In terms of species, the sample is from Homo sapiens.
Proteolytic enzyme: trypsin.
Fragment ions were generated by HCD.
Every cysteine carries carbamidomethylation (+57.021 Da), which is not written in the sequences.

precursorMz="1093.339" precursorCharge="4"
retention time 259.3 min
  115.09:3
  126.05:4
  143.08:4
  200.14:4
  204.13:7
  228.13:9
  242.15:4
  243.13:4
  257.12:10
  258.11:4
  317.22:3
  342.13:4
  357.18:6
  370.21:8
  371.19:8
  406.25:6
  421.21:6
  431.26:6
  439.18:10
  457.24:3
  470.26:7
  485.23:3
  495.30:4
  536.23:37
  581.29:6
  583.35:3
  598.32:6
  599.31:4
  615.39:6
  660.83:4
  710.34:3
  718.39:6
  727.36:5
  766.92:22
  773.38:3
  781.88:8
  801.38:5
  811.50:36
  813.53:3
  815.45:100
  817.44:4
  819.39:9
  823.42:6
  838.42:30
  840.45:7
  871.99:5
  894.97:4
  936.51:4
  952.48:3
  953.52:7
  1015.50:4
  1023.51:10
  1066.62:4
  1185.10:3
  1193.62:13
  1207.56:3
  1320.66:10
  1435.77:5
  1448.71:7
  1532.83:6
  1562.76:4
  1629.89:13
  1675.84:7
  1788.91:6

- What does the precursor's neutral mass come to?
  Take the m/z, subtract 1.00728, multiply what remains by 4, and you get 4369.327 Da.

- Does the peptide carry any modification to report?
  Yes, the peptide carries carbamylation on the N-terminus.

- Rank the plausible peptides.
  (+43.01)-VNLSQDLEHQLQNIIQELNLEILPPPEDPSVPVALNIGK
Confidence: 99%
Competing matches: none

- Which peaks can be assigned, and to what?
  y2+ 204.13
y3+ 317.22
y4+ 431.26
y6+ 615.39
y8+ 811.50
y8++ 406.25
y14+ 1435.77
y14++ 718.39
y15+ 1532.83
y15++ 766.92
y16+ 1629.89
y16++ 815.45
y17++ 871.99
b1+ 143.08
b2+ 257.12
b3+ 370.21
b4+ 457.24
b10+ 1207.56
b11+ 1320.66
b11++ 660.83
b12+ 1448.71
b13+ 1562.76
b13++ 781.88
b14+ 1675.84
b14++ 838.42
b15+ 1788.91
b15++ 894.97
b17++ 1023.51
b20++ 1193.62
b13-NH3++ 773.38
b20-NH3++ 1185.10
a1+ 115.09
int. NL-CO 200.14
int. NL 228.13
int. QL 242.15
int. LE 243.13
int. QE 258.11
int. PED 342.13
int. QDL 357.18
int. IQE 371.19
int. PPPE 421.21
int. PPED 439.18
int. ELNL 470.26
int. QELN 485.23
int. PPPED 536.23

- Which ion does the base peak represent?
  m/z 815.45 represents y16++, namely the last 16 residues (PPPEDPSVPVALNIGK), charge 2+.